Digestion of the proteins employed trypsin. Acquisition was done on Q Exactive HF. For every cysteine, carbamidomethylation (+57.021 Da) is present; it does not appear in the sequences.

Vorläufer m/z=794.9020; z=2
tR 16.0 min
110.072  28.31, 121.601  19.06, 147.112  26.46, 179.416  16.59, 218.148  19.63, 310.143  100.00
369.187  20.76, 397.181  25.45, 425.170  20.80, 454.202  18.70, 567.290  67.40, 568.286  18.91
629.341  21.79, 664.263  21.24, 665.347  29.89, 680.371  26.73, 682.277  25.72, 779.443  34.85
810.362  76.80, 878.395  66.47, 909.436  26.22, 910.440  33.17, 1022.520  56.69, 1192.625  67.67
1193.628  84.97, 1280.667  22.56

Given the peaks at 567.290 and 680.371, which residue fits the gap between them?
A residue mass of 113.084, that of leucine or isoleucine (L/I), matches the observed gap of 113.081.

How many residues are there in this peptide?
A total of 14 residues.

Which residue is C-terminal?
K, lysine.

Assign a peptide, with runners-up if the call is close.
TGTHGLLVKQEDM[+31.9898]K
Match probability: 90%
Next best: n/a

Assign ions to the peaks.
y1: 147.112
y2: 310.143
y3: 425.170
y5: 682.277
y6: 810.362
y7: 909.436
y8: 1022.520
y10: 1192.625
y11^2: 665.347
b4: 397.181
b5: 454.202
b6: 567.290
b7: 680.371
b8: 779.443
y5-H2O: 664.263
a4: 369.187
H immonium: 110.072
y10 isotope: 1193.628

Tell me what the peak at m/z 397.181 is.
The peak at m/z 397.181 is b4: the first 4 residues (TGTH), charge 1+.